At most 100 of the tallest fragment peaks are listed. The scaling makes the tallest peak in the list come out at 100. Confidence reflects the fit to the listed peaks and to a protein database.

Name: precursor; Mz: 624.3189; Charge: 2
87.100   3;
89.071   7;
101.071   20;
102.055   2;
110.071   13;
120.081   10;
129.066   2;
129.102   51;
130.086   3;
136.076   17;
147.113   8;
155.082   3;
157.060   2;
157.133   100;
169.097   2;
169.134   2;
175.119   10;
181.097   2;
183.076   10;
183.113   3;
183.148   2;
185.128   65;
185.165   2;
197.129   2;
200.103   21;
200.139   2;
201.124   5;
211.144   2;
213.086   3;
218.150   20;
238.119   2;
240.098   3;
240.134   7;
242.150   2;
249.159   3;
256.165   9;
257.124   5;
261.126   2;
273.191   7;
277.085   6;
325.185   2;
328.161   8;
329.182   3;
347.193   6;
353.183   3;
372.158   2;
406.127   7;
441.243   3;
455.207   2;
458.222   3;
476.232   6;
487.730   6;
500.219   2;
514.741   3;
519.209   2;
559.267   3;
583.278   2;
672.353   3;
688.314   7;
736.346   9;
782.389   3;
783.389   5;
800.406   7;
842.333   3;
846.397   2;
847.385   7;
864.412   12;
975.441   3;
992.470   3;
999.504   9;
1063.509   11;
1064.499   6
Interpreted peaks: 218.15 y2; 347.19 y3; 476.23 y4; 864.41 y7; 992.47 y8; 1063.51 y9; 185.13 b2; 256.17 b3; 200.14 y2-H2O; 201.12 y2-NH3; 329.18 y3-H2O; 458.22 y4-H2O; 672.35 y6-CH4SO; 846.40 y7-H2O; 847.39 y7-NH3; 975.44 y8-NH3; 487.73 y8-H2O^2+; 999.50 y9-CH4SO; 157.13 a2; 200.10 int. AQ; 242.15 int. QL; 257.12 int. QQ; 261.13 int. LM[+15.9949]; 277.09 int. M[+15.9949]E; 328.16 int. AQQ; 406.13 int. M[+15.9949]EE; 441.24 int. LAQQ; 519.21 int. LM[+15.9949]EE; 101.07 immonium Q; 102.06 immonium E
Matches: {"ALAQQLM[+15.9949]EEKA": "99%"}
Backbone bonds with an ion: 6 of 10 | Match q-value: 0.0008

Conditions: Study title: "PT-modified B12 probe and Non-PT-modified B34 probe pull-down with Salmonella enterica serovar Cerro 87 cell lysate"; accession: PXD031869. Origin (species): Salmonella enterica subsp. enterica serovar Cerro. Sample details: strain: Cerro 87; material: cell lysate pull-down; medium: LB; treatment: PT-modified DNA probe B12 pull-down. Proteolytic enzyme: trypsin. Data acquired on Q Exactive.